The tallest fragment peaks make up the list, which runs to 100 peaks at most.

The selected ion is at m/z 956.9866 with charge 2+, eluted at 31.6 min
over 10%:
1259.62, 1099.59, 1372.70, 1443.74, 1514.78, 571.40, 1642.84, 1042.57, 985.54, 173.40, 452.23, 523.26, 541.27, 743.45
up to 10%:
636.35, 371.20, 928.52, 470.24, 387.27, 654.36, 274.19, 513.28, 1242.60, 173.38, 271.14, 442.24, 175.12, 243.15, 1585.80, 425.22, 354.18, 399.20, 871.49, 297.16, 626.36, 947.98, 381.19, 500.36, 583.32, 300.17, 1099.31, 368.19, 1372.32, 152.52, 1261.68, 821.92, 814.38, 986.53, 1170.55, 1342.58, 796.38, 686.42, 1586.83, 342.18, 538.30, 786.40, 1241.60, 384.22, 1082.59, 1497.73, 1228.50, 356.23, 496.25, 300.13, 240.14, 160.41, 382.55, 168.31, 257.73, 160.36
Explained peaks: 175.12 y1, 274.19 y2, 387.27 y3, 500.36 y4, 571.40 y5, 686.42 y6, 743.45 y7, 871.49 y8, 928.52 y9, 985.54 y10, 1042.57 y11, 1099.59 y12, 1259.62 y13, 1372.70 y14, 1443.74 y15, 1514.78 y16, 1585.80 y17, 1642.84 y18, 821.92 y18 2+, 271.14 b4, 399.20 b6, 470.24 b7, 541.27 b8, 654.36 b9, 814.38 b10, 1170.55 b15, 1342.58 b17, 513.28 y11-NH3 2+, 1241.60 y13-H2O, 1242.60 y13-NH3, 381.19 b6-H2O, 452.23 b7-H2O, 523.26 b8-H2O, 636.35 b9-H2O, 796.38 b10-H2O, 243.15 a4, 371.20 a6, 442.24 a7, 626.36 a9, 786.40 a10, 947.98 precursor-H2O 2+, 300.13 int(GGGQ)
Peptide candidates:
1. GGGVGAAALC[+57.0215]GGGGQGDALLVR - almost certain, 99%
Modified residues: carbamidomethylation on C10
Molecular formula: C78H133N27O27S
Monoisotopic mass: 1911.9585 Da
Error: +0.1 ppm
Explained intensity: 86%
Protein: Probable acetyl-CoA acetyltransferase (FEAC_16510, A0A0D8FTW0)
Species: Ferrimicrobium acidiphilum
Precursor neutral mass: 1911.959 Da
Order not shown by the fragments: G1-V4

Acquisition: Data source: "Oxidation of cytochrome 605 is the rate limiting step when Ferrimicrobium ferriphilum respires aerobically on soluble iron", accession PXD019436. The sample under study is from Ferrimicrobium acidiphilum DSM 19497. Sample conditions: run type: fraction series; strain: DSM 19497; material: cells; fraction: basic reverse phase fraction 09. Proteins were subjected to digestion with trypsin. The instrument was Orbitrap Fusion, and the fragmentation method was HCD.